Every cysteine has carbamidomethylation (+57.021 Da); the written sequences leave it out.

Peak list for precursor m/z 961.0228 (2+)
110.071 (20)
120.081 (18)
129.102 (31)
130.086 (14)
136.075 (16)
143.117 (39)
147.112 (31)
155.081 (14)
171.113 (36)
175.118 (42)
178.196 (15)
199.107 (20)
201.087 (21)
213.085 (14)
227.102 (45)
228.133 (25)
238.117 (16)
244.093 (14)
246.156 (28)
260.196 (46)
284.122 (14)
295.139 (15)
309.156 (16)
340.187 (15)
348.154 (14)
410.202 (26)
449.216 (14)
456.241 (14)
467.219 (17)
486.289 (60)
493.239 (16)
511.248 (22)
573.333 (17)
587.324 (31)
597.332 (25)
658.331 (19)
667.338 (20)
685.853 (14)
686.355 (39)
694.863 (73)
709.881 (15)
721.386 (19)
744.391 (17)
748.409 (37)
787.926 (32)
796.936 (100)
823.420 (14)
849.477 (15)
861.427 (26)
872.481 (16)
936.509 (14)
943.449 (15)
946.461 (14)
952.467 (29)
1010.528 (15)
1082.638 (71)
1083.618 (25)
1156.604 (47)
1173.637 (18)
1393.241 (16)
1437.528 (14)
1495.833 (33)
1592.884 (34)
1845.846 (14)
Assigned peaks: 147.112 y1 +K; 260.196 y2 +I; 486.289 y4 +PE; 573.333 y5 +S; 744.391 y7 +NG; 872.481 y8 +K; 1082.638 y10 +PI; 1495.833 y14; 748.409 y14(2+); 1592.884 y15 +P; 796.936 y15(2+); 171.113 b2 +GI; 228.133 b3 +G; 129.102 y1-18; 130.086 y1-17; 787.926 y15-18(2+); 709.881 b15-17(2+); 143.117 a2; 309.156 int. PPN; 340.187 int. PEI; 410.202 int. TPPN; 511.248 int. PPNTT; 597.332 int. PIKNGS
Ranking:
- GIGTPPNTTPIKNGSPEIK (confidence 0.99)
Modified residues: none | Formula: C84H141N23O28 | Monoisotopic mass: 1920.0316 Da | Mass error: -0.3 ppm | Bonds covered: 11 of 18 | Order taken from the database: G1-I2, P6-T9, P10-I11, N13-G14, P16-E17

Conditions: Sample conditions: run type: standard. MS/MS fragmentation: HCD. The peptides are synthetic standards.